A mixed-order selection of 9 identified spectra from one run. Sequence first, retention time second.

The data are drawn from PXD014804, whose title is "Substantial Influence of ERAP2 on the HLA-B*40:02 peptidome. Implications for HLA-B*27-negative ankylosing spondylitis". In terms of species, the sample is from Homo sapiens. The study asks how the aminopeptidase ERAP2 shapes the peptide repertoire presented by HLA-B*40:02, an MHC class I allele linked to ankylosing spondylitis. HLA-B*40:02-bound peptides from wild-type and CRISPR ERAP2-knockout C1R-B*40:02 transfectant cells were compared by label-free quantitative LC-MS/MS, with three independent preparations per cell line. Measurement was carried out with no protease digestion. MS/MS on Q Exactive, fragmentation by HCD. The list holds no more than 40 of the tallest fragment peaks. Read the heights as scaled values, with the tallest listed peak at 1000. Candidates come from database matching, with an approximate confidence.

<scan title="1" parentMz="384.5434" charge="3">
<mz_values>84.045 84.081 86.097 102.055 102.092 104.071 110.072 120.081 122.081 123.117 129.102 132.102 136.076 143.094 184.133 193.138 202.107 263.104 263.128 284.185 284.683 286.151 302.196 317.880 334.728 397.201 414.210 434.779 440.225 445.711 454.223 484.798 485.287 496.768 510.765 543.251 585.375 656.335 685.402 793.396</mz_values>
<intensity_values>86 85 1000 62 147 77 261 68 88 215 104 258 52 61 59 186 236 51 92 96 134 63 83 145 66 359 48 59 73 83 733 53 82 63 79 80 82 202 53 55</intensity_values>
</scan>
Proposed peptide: REQELHNLL
Est. probability: 0.99
Fragment ions:
Imm-E-H2O 84.045
Imm-L/I 86.097
Imm-E 102.055
Imm-H 110.072
y1 132.102
b4-H2O^2 263.128
b2 286.151
b6^2 397.201
b3 414.210
b7-NH3^2 445.711
b7^2 454.223
b8^2 510.765
b4 543.251
b5 656.335
b6 793.396
Retention time: 52.5 min

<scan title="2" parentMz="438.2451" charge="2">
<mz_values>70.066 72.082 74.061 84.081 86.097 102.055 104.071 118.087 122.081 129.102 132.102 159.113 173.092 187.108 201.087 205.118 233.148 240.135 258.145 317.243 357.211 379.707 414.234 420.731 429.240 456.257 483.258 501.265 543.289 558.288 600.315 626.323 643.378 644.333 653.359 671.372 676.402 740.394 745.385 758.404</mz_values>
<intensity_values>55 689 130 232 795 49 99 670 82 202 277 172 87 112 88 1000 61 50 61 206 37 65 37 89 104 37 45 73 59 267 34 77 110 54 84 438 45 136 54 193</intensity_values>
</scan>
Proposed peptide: KEGSVGLSV
Est. probability: 0.99
Fragment ions:
Imm-V 72.082
Imm-K-NH3 84.081
Imm-L/I 86.097
Imm-E 102.055
y1 118.087
y2-H2O 187.108
y2 205.118
b2-H2O 240.135
b2 258.145
y4-H2O 357.211
b8^2 379.707
precursor-H2O^2 429.240
b5-H2O 483.258
b5 501.265
b6 558.288
a7 643.378
b7-H2O 653.359
b7 671.372
b8-H2O 740.394
b8 758.404
Retention time: 45.3 min

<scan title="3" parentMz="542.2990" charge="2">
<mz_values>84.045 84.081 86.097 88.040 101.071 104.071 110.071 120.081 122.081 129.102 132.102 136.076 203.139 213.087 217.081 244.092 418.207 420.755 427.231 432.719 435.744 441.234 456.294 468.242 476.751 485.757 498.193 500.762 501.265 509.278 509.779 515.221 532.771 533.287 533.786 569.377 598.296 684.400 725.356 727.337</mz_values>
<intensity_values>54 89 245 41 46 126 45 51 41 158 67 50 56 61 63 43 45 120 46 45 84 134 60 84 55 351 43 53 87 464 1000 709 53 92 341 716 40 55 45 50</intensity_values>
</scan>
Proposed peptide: NERDPIRAL
Est. probability: 0.99
Fragment ions:
Imm-E-H2O 84.045
Imm-L/I 86.097
Imm-D 88.040
y1 132.102
y2 203.139
internal-DP 213.087
b2 244.092
y7^2 420.755
b7-NH3^2 432.719
b7^2 441.234
b8-NH3^2 468.242
b8^2 476.751
b4-NH3 498.193
b4 515.221
precursor-H2O^2 533.287
precursor-NH3^2 533.786
y5 569.377
y6 684.400
b6 725.356
Retention time: 44.0 min

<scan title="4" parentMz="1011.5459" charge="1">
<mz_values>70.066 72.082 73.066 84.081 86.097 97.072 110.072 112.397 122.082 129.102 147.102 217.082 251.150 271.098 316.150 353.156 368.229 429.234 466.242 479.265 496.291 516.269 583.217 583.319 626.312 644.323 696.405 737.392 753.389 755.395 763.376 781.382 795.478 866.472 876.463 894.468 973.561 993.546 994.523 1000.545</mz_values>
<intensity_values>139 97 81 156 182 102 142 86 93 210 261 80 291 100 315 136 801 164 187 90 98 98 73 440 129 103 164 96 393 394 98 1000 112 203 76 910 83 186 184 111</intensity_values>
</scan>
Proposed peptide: SEVISQHLV
Est. probability: 0.99
Fragment ions:
Imm-V 72.082
Imm-L/I 86.097
Imm-H 110.072
b2 217.082
internal-HL 251.150
b3 316.150
internal-SQH 353.156
y3 368.229
b4 429.234
internal-ISQH 466.242
y4-NH3 479.265
y4 496.291
b5 516.269
y5 583.319
b6-H2O 626.312
b6 644.323
y6 696.405
a7 753.389
b7-H2O 763.376
b7 781.382
y7 795.478
a8 866.472
b8-H2O 876.463
b8 894.468
precursor-H2O 993.546
precursor-NH3 994.523
Retention time: 54.7 min

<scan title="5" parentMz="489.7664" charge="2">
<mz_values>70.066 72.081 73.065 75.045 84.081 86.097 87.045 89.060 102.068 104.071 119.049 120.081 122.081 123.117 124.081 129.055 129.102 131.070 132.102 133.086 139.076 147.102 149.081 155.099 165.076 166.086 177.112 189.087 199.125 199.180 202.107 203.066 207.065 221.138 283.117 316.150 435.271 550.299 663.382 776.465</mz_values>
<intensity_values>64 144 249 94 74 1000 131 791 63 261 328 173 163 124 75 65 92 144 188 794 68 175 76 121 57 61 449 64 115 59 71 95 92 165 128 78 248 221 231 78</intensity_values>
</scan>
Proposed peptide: SDIIDFRL
Est. probability: 0.99
Fragment ions:
Imm-L/I 86.097
Imm-F 120.081
y1 132.102
b2 203.066
b3 316.150
y3 435.271
y4 550.299
y5 663.382
y6 776.465
Retention time: 90.7 min

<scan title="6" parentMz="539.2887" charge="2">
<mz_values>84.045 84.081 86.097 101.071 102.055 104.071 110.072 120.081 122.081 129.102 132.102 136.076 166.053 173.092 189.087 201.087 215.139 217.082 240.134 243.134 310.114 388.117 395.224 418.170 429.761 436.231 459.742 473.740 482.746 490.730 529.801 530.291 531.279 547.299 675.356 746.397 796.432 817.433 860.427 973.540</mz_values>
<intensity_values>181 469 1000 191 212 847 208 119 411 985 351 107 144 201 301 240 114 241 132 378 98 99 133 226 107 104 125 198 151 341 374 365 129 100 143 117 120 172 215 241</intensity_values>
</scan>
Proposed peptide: RDFKQAAEL
Est. probability: 0.99
Fragment ions:
Imm-E-H2O 84.045
Imm-K-NH3 84.081
Imm-L/I 86.097
Imm-Q 101.071
Imm-E 102.055
Imm-F 120.081
y1 132.102
y2-H2O 243.134
b8^2 473.740
y5 531.279
b4 547.299
b5 675.356
b6 746.397
b7 817.433
Retention time: 41.9 min

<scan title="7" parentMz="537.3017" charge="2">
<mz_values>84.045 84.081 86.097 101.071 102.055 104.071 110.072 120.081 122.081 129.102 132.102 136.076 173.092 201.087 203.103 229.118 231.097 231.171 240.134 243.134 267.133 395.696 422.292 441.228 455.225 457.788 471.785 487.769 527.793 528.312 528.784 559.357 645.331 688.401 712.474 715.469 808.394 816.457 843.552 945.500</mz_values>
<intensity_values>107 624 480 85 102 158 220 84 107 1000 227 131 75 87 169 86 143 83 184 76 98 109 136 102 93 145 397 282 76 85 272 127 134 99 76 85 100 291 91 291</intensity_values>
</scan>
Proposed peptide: KEQETALRV
Est. probability: 0.99
Fragment ions:
Imm-E-H2O 84.045
Imm-K-NH3 84.081
Imm-L/I 86.097
Imm-Q 101.071
Imm-E 102.055
b2-H2O 240.134
precursor-NH3^2 528.784
y5 559.357
y6 688.401
y7 816.457
y8 945.500
Retention time: 34.9 min

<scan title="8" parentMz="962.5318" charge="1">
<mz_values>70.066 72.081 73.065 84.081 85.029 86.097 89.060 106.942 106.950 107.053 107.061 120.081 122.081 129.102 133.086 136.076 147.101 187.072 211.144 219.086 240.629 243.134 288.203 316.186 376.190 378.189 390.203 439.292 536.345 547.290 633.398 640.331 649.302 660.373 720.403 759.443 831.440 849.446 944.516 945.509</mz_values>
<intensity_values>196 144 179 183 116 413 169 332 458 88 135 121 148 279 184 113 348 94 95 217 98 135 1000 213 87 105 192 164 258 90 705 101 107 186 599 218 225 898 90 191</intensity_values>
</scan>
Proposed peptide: IEFVADRL
Est. probability: 0.99
Fragment ions:
Imm-V 72.081
Imm-L/I 86.097
Imm-F 120.081
internal-AD 187.072
b2 243.134
y2 288.203
b3 390.203
y6 720.403
b7 831.440
y7 849.446
precursor-H2O 944.516
precursor-NH3 945.509
Retention time: 73.1 min

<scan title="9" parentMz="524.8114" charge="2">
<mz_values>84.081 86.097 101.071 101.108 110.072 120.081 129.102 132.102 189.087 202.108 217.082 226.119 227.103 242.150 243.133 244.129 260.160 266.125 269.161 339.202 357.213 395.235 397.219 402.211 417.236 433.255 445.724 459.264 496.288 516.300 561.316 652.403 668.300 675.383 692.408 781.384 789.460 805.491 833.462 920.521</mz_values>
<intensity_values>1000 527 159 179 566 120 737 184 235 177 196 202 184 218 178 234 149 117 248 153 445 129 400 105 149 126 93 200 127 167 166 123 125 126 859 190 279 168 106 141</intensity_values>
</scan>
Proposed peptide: KDIPVVHQL
Est. probability: 0.99
Fragment ions:
Imm-K-NH3 84.081
Imm-L/I 86.097
Imm-Q 101.071
a1 101.108
Imm-H 110.072
y1 132.102
b2-H2O 226.119
b2-NH3 227.103
y2-H2O 242.150
y2-NH3 243.133
b2 244.129
y2 260.160
internal-HQ 266.125
b3-H2O 339.202
b3 357.213
b7^2 395.235
y3 397.219
internal-PVVH 433.255
b8^2 459.264
y4 496.288
precursor-NH3^2 516.300
internal-PVVHQ 561.316
b6 652.403
y6-NH3 675.383
y6 692.408
b7 789.460
y7 805.491
y8 920.521
Retention time: 50.2 min